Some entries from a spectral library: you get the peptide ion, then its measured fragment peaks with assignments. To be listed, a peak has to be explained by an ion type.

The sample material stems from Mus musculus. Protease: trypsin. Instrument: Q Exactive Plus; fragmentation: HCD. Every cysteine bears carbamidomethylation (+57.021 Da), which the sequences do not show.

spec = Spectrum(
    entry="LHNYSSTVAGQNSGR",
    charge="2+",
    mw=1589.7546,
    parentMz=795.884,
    peaks={110.071: (326, "imm(H)"), 175.118: (382, "y1"), 223.155: (167, "a2"), 251.149: (980, "b2"), 252.107: (121, "HN internal"), 356.192: (52, "VAGQ internal"), 365.193: (312, "b3"), 597.272: (100, "b5-H2O"), 615.290: (89, "b5"), 618.293: (204, "y6"), 689.332: (387, "y7"), 739.339: (266, "y14²⁺"), 788.397: (118, "y8"), 889.447: (139, "y9"), 976.472: (270, "y10"), 1063.509: (496, "y11"), 1226.564: (471, "y12"), 1323.585: (105, "y13-NH3"), 1340.614: (1000, "y13")}
)
Probability: 99%

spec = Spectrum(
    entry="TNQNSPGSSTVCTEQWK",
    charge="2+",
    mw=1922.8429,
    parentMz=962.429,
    peaks={147.112: (179, "y1"), 216.098: (181, "b2"), 312.130: (62, "QNS-H2O internal"), 327.130: (63, "b3-NH3"), 330.143: (125, "QNS internal"), 333.192: (70, "y2"), 344.156: (170, "b3"), 461.251: (59, "y3"), 527.224: (70, "b5-H2O"), 545.231: (66, "b5"), 690.322: (129, "y12²⁺"), 691.340: (145, "y5"), 851.369: (416, "y6"), 1051.489: (73, "y8"), 1138.523: (142, "y9"), 1282.573: (165, "y11"), 1361.618: (64, "y12-H2O"), 1379.624: (1000, "y12"), 1466.648: (272, "y13")}
)
Probability: 99%

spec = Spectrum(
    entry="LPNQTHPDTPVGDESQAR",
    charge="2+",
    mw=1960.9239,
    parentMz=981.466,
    peaks={175.119: (127, "y1"), 217.081: (51, "DT internal"), 307.176: (41, "b3-H2O"), 340.161: (65, "PNQ internal"), 441.211: (46, "PNQT internal"), 453.245: (47, "b4"), 461.247: (65, "y4"), 554.293: (83, "b5"), 590.287: (229, "y5"), 663.357: (165, "a6"), 673.339: (120, "b6-H2O"), 674.330: (76, "b6-NH3"), 691.351: (307, "b6"), 695.821: (59, "y13-H2O²⁺"), 704.824: (72, "y13²⁺"), 762.336: (54, "y7"), 810.869: (53, "y15-NH3²⁺"), 811.376: (97, "y15-NH3²⁺ isotope"), 819.384: (46, "y15²⁺"), 867.888: (68, "y16-NH3²⁺"), 876.405: (91, "y16²⁺"), 903.431: (79, "b8"), 916.416: (41, "y17-NH3²⁺"), 924.923: (134, "y17²⁺"), 958.455: (194, "y9"), 972.453: (144, "p-H2O²⁺"), 1059.504: (281, "y10"), 1174.532: (59, "y11"), 1271.585: (1000, "y12"), 1372.646: (46, "b13"), 1408.654: (130, "y13"), 1509.688: (88, "y14")}
)
Probability: 99%

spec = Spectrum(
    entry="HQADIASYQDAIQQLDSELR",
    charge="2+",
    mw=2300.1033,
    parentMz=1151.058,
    peaks={175.119: (336, "y1"), 248.114: (120, "b2-H2O"), 249.098: (404, "b2-NH3"), 266.125: (872, "b2"), 288.203: (291, "y2"), 315.132: (118, "QAD internal"), 319.151: (212, "b3-H2O"), 337.159: (161, "b3"), 452.187: (568, "b4"), 504.277: (698, "y4"), 565.273: (474, "b5"), 619.301: (238, "y5"), 636.310: (398, "b6"), 723.341: (134, "b7"), 732.389: (180, "y6"), 860.446: (228, "y7"), 868.390: (109, "b8-H2O"), 886.407: (137, "b8"), 988.505: (394, "y8"), 1101.587: (280, "y9"), 1129.489: (211, "b10"), 1142.057: (281, "p-H2O²⁺"), 1172.628: (726, "y10"), 1200.524: (200, "b11"), 1287.653: (378, "y11"), 1313.613: (192, "b12"), 1398.689: (103, "y12-NH3"), 1415.711: (348, "y12"), 1578.775: (408, "y13"), 1665.808: (915, "y14"), 1736.844: (927, "y15"), 1797.826: (165, "b16"), 1849.920: (396, "y16"), 1964.965: (323, "y17"), 2036.001: (1000, "y18")}
)
Probability: 99%